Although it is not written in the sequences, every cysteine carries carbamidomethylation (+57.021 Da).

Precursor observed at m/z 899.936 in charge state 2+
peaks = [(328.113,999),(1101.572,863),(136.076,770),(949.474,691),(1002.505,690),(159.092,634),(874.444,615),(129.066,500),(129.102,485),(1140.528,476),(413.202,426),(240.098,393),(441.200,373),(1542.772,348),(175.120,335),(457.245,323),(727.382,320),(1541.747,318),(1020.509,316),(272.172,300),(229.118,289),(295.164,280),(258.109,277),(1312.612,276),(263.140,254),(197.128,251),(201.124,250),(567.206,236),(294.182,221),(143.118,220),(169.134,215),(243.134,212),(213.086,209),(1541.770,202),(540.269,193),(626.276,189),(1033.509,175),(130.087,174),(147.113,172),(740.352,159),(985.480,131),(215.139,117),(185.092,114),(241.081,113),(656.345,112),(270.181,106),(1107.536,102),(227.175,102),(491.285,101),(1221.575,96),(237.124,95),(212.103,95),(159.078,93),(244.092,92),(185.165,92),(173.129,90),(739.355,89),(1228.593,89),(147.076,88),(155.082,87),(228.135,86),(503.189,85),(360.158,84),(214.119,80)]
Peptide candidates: {"EQPDDIVQFAAQYFK": "confident, 99%"}
Backbone bonds with an ion: 9 of 14
Ion assignments: y1-H2O+ at 129.102, y1-NH3+ at 130.087, immonium Y at 136.076, y1+ at 147.113, b2-H2O+ at 240.098, b2-NH3+ at 241.081, b2+ at 258.109, y2+ at 294.182, internal-PDD at 328.113, internal-PDDI at 441.200, y3+ at 457.245, internal-PDDIV at 540.269, b5-H2O+ at 567.206, y5+ at 656.345, y6+ at 727.382, y7+ at 874.444, y8-NH3+ at 985.480, y8+ at 1002.505, y9+ at 1101.572, y13+ at 1541.770, y13+ 13C at 1542.772

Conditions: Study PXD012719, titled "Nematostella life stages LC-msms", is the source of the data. The sample was taken from Nematostella vectensis. The peptides come from proteins digested with trypsin. Measured on Q Exactive. Where isotope peaks gave a fragment's charge, it was converted to its singly charged m/z.